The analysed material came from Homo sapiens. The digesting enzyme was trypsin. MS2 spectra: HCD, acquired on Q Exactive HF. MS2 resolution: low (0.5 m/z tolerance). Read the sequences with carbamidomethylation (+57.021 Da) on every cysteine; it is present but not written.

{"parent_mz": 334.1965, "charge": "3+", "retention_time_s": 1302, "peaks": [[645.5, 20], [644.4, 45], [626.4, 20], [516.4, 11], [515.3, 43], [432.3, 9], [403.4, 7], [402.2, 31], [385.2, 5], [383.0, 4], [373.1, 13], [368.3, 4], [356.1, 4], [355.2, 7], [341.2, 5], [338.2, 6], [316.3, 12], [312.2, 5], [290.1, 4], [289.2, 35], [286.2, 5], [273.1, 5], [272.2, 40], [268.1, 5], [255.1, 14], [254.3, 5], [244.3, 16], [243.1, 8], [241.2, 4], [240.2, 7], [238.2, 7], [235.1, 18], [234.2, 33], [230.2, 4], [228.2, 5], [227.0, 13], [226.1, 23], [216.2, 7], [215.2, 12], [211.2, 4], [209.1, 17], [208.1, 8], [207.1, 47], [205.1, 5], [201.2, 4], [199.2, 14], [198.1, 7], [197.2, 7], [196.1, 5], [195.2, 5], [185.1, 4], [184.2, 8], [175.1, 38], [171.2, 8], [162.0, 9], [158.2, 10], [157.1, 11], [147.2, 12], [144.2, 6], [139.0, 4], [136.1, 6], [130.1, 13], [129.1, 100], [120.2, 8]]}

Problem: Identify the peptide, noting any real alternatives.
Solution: KQVGWRAR
How sure: very likely, 90%

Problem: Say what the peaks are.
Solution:
129.1	b2++
157.1	y1-H2O+
175.1	y1+
207.1	b4++
338.2	b3-H2O+
373.1	y6++
402.2	y3+
403.4	y3+ iso1